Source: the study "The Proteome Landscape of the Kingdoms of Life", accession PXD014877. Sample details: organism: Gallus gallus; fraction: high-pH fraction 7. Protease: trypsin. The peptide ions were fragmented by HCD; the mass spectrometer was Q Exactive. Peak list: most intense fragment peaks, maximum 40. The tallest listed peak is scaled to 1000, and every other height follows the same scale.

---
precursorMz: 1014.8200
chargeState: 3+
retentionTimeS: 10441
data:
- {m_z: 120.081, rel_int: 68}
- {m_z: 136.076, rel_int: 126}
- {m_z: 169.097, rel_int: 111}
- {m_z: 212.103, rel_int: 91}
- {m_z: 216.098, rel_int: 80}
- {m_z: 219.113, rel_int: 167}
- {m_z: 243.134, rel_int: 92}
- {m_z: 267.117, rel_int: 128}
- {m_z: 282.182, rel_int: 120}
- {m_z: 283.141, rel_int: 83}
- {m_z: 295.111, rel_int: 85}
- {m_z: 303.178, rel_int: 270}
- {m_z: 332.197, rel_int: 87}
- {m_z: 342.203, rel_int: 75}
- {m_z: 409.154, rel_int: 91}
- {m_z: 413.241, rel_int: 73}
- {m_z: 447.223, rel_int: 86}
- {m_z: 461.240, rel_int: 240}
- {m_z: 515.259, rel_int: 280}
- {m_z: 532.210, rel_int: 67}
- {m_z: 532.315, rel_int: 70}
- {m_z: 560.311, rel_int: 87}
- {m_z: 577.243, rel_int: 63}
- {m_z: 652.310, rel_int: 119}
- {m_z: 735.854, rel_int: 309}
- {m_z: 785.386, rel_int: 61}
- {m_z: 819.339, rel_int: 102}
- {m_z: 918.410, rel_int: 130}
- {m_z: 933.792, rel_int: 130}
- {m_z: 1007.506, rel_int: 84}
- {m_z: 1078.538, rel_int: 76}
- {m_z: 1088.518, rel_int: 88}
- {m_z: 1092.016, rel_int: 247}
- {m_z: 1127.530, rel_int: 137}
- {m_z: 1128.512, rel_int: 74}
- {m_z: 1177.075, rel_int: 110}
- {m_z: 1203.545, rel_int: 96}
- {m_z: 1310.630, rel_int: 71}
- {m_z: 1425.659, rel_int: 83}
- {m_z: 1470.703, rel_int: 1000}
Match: YMNPAIVAPDGFDIIDMTAGGQIHPDQR, probable
Mods: none; Formula: C133H204N36O42S2; Backbone bonds with an ion: 13 of 27; Protein: IQ motif containing GTPase activating protein 2 (IQGAP2, A0A8V0Y7K9); Protein positions: 1191-1218; Neutral mass: 3041.438 Da; Stretches of unproven order: Y1-M2, P4-A5, P9-I15, M17-T18, G20-I23, P25-D26, Q27-R28
Fragment annotation:
515.259 y4+
303.178 y2+
1092.016 y20++
1127.530 y21++
267.117 a2+
136.076 Y immonium
282.182 internal PAI
652.310 y5+
1177.075 y22++
409.154 b3+
295.111 b2+
1007.506 y9+
283.141 internal NPA
1425.659 y13+
1078.538 y10+
342.203 internal DII
1310.630 y12+
120.081 F immonium
577.243 b5+